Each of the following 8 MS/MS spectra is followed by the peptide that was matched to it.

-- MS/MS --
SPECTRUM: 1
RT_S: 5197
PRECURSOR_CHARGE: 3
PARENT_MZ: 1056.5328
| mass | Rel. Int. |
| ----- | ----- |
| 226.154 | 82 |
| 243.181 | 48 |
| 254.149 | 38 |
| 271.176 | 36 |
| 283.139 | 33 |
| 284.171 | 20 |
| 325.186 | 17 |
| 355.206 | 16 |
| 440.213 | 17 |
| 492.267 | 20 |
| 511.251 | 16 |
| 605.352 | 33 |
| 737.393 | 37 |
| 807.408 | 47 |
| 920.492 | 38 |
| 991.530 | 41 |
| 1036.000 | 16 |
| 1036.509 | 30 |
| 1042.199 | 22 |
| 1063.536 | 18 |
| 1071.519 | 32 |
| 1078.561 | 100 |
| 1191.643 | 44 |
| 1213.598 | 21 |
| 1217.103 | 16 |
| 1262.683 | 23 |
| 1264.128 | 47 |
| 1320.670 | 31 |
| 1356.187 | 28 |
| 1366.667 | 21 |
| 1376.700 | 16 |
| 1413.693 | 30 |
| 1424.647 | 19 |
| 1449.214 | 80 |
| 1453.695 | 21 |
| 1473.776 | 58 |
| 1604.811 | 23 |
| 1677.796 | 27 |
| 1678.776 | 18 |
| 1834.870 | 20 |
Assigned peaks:
- 243.181: a2
- 254.149: b2-NH3
- 271.176: b2
- 283.139: int. PNA
- 284.171: y2
- 325.186: b3-NH3
- 355.206: y3
- 440.213: b4-NH3
- 492.267: y4
- 511.251: b5-NH3
- 605.352: y5
- 737.393: y14^2+
- 807.408: y7
- 920.492: y8
- 991.530: y9
- 1036.000: y19^2+
- 1036.509: b20-H2O^2+
- 1071.519: y20^2+
- 1078.561: y10
- 1191.643: y11
- 1213.598: y23^2+
- 1262.683: y12
- 1264.128: y24^2+
- 1320.670: y25^2+
- 1356.187: y26^2+
- 1413.693: y27^2+
- 1449.214: y28^2+
- 1473.776: y14
- 1604.811: y15
- 1677.796: b16-NH3
- 1834.870: y17
Hits:
1. [Carbamyl]-KVADALTNAVAHVDDMPNALSALSDLHAHK | 99%

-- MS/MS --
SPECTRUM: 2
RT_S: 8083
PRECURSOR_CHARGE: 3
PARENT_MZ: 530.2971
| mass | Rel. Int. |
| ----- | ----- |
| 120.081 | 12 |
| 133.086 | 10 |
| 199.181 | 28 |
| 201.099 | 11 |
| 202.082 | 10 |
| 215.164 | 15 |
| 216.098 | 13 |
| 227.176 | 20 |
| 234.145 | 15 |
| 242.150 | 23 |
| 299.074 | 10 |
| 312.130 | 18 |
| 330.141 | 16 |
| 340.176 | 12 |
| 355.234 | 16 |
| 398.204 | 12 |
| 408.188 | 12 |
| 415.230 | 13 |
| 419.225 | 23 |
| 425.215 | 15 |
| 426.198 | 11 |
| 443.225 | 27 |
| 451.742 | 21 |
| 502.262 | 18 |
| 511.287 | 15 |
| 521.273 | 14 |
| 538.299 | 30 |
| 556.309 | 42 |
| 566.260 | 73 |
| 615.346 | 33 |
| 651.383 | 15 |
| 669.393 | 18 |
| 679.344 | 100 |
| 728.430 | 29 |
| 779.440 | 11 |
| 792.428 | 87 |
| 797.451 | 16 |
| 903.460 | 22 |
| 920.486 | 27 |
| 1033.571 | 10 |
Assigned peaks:
- 199.181: int. IL-CO
- 202.082: b3
- 216.098: int. SQ
- 227.176: int. IL
- 234.145: y2
- 242.150: int. QI
- 312.130: b4-H2O
- 330.141: b4
- 340.176: y6^2+
- 355.234: int. QIL
- 415.230: a5
- 419.225: y4
- 425.215: b5-H2O
- 426.198: b5-NH3
- 443.225: b5
- 451.742: y8-H2O^2+
- 502.262: y5-CH4SO
- 511.287: y14^3+
- 538.299: b6-H2O
- 556.309: b6
- 566.260: y5
- 615.346: y6-CH4SO
- 651.383: b7-H2O
- 669.393: b7
- 679.344: y6
- 728.430: y7-CH4SO
- 779.440: b8-H2O
- 792.428: y7
- 797.451: b8
- 903.460: y8-NH3
- 920.486: y8
- 1033.571: y9
Hits:
1. GGSQILLQLLM[Oxidation]NASK | 99%

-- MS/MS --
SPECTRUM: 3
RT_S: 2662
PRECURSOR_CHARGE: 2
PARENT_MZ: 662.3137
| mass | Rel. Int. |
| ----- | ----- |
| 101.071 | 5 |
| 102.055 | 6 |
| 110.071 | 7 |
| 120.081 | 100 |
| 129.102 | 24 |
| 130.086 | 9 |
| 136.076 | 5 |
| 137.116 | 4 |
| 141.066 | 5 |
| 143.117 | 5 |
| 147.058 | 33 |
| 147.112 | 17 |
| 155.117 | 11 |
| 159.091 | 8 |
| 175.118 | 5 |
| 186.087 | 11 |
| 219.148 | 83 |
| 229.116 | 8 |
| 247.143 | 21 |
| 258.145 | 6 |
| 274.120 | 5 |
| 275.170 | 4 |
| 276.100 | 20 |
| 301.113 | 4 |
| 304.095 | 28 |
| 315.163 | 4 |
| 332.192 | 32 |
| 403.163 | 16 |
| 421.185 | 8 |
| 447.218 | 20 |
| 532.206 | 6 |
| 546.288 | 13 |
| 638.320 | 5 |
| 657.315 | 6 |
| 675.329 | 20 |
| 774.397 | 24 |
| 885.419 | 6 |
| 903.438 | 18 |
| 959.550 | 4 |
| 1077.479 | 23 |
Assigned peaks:
- 101.071: immonium Q
- 102.055: immonium E
- 120.081: immonium F
- 129.102: y1-H2O
- 130.086: y1-NH3
- 147.112: y1
- 186.087: int. GQ
- 229.116: int. EV
- 258.145: y2-NH3
- 275.170: y2
- 301.113: int. DGQ
- 315.163: y3-NH3
- 332.192: y3
- 421.185: b3
- 447.218: y4
- 546.288: y5
- 657.315: y6-H2O
- 675.329: y6
- 774.397: y7
- 903.438: y8
Hits:
1. [Carbamyl]-FVMEVEVDGQK | 99%

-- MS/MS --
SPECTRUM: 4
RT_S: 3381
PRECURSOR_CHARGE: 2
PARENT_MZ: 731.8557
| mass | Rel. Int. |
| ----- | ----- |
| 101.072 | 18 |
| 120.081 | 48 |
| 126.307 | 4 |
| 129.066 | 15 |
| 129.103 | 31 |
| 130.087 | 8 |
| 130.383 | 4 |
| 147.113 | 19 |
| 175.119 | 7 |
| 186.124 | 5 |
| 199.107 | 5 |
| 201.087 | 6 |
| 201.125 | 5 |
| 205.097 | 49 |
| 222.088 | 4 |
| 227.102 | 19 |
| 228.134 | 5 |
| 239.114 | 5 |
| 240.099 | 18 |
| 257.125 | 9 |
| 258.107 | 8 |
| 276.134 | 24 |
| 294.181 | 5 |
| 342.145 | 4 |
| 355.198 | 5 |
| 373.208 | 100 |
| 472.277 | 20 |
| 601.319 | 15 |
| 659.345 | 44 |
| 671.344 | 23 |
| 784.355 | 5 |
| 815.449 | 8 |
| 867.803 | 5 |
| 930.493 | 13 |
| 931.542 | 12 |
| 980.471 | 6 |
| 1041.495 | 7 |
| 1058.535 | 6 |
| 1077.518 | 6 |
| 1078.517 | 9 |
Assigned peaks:
- 101.072: immonium Q
- 120.081: immonium F
- 129.066: int. GA
- 129.103: y1-H2O
- 130.087: y1-NH3
- 147.113: y1
- 199.107: int. PE-CO
- 201.087: int. AQ[Deamidated]
- 205.097: b2
- 227.102: int. PE
- 258.107: int. Q[Deamidated]Q
- 276.134: b3
- 355.198: y3-H2O
- 373.208: y3
- 472.277: y4
- 601.319: y5
- 815.449: y7
- 1058.535: y9
Hits:
1. FGAQ[Deamidated]QDTIEVPEK | 95%

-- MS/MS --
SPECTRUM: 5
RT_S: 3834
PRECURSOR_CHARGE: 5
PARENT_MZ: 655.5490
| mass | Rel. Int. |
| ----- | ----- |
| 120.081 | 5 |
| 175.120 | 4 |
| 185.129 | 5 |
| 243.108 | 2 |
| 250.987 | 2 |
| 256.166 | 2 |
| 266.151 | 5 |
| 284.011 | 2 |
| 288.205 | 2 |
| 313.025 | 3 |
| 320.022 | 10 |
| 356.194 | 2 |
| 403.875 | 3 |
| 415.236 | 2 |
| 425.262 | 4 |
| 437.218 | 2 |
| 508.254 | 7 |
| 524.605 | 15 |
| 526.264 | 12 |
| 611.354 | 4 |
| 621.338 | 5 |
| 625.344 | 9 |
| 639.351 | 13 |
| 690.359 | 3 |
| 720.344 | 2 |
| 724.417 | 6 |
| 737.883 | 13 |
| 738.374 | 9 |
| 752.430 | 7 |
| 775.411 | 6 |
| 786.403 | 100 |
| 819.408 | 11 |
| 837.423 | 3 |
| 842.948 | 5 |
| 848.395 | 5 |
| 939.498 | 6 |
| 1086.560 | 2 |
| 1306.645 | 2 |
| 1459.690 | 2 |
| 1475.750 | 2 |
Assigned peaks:
- 120.081: immonium F
- 175.120: y1
- 185.129: b2
- 243.108: int. GGQ
- 256.166: b3
- 266.151: int. PPA
- 288.205: y2
- 356.194: int. GGQI
- 425.262: y3
- 437.218: int. AAFF
- 524.605: y14^3+
- 526.264: int. PSVGGQ
- 621.338: b6
- 625.344: y5
- 724.417: y6
- 737.883: y13^2+
- 786.403: y14^2+
- 819.408: b8-H2O
- 837.423: b8
- 842.948: y15^2+
- 939.498: y8
- 1086.560: y9
- 1306.645: y11
- 1475.750: b15
Hits:
1. IAAFFAESLPSVGGQIIPPAGYFSQVAEHIR isolated at M+1 | 90%

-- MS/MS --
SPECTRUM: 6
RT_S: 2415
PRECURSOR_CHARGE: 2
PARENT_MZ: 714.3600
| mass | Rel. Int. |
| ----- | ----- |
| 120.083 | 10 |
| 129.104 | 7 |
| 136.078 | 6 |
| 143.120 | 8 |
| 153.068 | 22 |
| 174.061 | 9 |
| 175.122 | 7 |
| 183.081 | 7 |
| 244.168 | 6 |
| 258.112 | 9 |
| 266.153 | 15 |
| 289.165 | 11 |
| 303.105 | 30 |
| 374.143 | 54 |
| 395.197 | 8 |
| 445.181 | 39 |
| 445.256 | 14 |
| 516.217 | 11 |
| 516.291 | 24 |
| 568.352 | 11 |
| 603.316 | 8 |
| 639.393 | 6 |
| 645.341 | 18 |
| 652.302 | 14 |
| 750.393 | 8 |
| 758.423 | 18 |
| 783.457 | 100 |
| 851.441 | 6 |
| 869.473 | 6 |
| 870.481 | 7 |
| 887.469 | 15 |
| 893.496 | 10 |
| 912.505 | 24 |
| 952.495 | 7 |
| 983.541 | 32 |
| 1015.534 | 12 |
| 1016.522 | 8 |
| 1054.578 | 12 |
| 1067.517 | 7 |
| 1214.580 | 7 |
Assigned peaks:
- 153.068: b2-H2O
- 175.122: y1
- 258.112: int. EAG
- 266.153: b3-H2O
- 289.165: y3
- 395.197: b4-H2O
- 445.256: y5
- 516.291: y6
- 645.341: y7
- 652.302: b6-H2O
- 758.423: y8
- 887.469: y9
- 1015.534: y10
Hits:
1. [Acetyl]-AGLEQELEAGVGGR | 99%

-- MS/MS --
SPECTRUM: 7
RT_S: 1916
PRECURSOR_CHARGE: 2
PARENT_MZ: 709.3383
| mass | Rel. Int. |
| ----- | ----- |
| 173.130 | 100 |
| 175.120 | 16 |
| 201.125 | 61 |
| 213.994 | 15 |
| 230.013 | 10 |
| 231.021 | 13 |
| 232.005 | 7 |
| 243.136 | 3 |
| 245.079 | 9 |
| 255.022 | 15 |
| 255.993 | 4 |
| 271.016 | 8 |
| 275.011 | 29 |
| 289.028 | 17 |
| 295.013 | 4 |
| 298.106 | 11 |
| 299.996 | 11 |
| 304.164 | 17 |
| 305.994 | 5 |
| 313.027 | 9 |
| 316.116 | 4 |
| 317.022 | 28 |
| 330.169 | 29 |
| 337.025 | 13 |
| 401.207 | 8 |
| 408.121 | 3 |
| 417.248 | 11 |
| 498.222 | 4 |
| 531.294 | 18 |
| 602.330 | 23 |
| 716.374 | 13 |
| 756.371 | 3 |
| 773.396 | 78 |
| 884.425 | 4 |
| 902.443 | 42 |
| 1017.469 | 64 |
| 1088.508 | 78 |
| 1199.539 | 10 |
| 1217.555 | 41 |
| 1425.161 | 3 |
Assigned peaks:
- 173.130: a2
- 175.120: y1
- 201.125: b2
- 243.136: int. LE
- 245.079: int. DE
- 298.106: int. EAD-H2O
- 304.164: y2
- 316.116: int. EAD
- 330.169: b3
- 401.207: b4
- 417.248: y3
- 498.222: b5-H2O
- 531.294: y4
- 602.330: y5
- 716.374: y6
- 756.371: y7-NH3
- 773.396: y7
- 884.425: y8-H2O
- 902.443: y8
- 1017.469: y9
- 1088.508: y10
- 1199.539: y11-H2O
- 1217.555: y11
Hits:
1. SLEADEGNANIQ[Deamidated]R | 99%

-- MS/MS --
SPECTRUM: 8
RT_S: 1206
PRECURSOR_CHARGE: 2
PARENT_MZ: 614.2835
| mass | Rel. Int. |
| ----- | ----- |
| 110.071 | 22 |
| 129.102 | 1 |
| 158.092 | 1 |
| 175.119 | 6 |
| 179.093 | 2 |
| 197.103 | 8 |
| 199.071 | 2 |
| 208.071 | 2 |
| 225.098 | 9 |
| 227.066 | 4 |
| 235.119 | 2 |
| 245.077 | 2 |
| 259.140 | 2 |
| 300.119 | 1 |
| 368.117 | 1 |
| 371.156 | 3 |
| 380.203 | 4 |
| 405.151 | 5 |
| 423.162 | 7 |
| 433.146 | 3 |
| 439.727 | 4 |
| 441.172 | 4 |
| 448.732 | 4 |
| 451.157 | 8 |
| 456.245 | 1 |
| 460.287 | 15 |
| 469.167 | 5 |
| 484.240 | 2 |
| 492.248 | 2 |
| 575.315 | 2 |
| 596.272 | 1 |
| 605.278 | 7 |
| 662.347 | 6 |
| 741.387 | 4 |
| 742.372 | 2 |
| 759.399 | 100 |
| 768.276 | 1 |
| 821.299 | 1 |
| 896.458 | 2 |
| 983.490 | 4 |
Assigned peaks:
- 110.071: immonium H
- 158.092: y1-NH3
- 175.119: y1
- 197.103: int. SH-CO
- 225.098: int. SH
- 227.066: b2-H2O
- 235.119: int. HP
- 245.077: b2
- 259.140: y2-NH3
- 300.119: int. PSD
- 371.156: int. PSDA
- 380.203: y7^2+
- 439.727: y8-H2O^2+
- 441.172: a4
- 448.732: y8^2+
- 451.157: b4-H2O
- 460.287: y4
- 469.167: b4
- 484.240: int. PSDAL
- 492.248: y9^2+
- 575.315: y5
- 605.278: precursor-H2O^2+
- 662.347: y6
- 741.387: y7-H2O
- 742.372: y7-NH3
- 759.399: y7
- 768.276: b7
- 821.299: b8-H2O
- 896.458: y8
- 983.490: y9
Hits:
1. [Acetyl]-SDSHPSDALTR | 99%

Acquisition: The sample was prepared from Homo sapiens. Enzymatic digestion was performed using trypsin. How were the ions fragmented? By HCD.